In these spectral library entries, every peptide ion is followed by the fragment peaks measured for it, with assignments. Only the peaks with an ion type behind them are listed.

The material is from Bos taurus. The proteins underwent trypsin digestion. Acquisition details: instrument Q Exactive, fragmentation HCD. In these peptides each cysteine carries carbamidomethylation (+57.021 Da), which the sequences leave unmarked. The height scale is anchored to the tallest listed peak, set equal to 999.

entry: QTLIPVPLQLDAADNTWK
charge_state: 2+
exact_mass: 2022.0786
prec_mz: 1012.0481
mass_to_charge: [147.113, 159.092, 169.134, 187.144, 197.128, 202.120, 211.144, 212.103, 213.087, 215.139, 230.114, 242.150, 310.212, 315.203, 325.187, 328.224, 333.192, 339.203, 343.198, 407.264, 428.287, 434.243, 438.271, 439.258, 452.288, 456.282, 535.326, 548.286, 567.316, 634.394, 652.402, 663.314, 686.349, 734.351, 784.411, 805.382, 840.948, 841.452, 920.413, 1003.039, 1003.544, 1033.495, 1144.537, 1161.553, 1274.630, 1353.691, 1354.671, 1371.694, 1470.756, 1549.800, 1550.780, 1567.815, 1680.888, 1793.989]
ab: [22, 18, 76, 14, 41, 18, 20, 89, 22, 25, 374, 23, 13, 108, 292, 19, 22, 32, 483, 12, 104, 13, 168, 81, 12, 245, 15, 47, 22, 25, 26, 33, 194, 40, 64, 94, 28, 32, 76, 37, 67, 45, 16, 44, 12, 24, 31, 448, 28, 38, 56, 999, 51, 16]
label: ["y1", "imm W", "int. PV-CO", "int. TL-CO", "int. PV", "a2", "int. IP", "b2-H2O", "b2-NH3", "int. TL", "b2", "int. LQ", "int. IPV", "a3", "b3-H2O", "int. TLI", "y2", "int. PLQ", "b3", "int. IPVP", "a4", "y3", "b4-H2O", "b4-NH3", "int. PLQL", "b4", "b5-H2O", "y4", "int. PLQLD", "b6-H2O", "b6", "y5", "y12^2", "y6", "y14^2", "y7", "y15^2", "y15^2 13C", "y8", "p-H2O^2", "p-NH3^2", "y9", "y10-NH3", "y10", "y11", "y12-H2O", "y12-NH3", "y12", "y13", "y14-H2O", "y14-NH3", "y14", "y15", "y16"]
Match probability: 99%

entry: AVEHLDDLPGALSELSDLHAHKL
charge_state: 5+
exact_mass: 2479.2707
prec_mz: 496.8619
mass_to_charge: [143.118, 171.113, 226.118, 260.197, 330.164, 359.723, 460.749, 517.292, 524.260, 559.777, 605.352, 625.330, 780.350, 893.439, 920.485, 1047.507]
ab: [608, 999, 305, 669, 131, 138, 431, 517, 451, 376, 125, 789, 505, 940, 359, 325]
label: ["a2", "b2", "int. PGA", "y2", "int. LSE", "y6^2", "y8^2", "y9^2", "b10^2", "b11^2", "y5", "y11^2", "b7", "b8", "y8", "b10"]
Match probability: 99%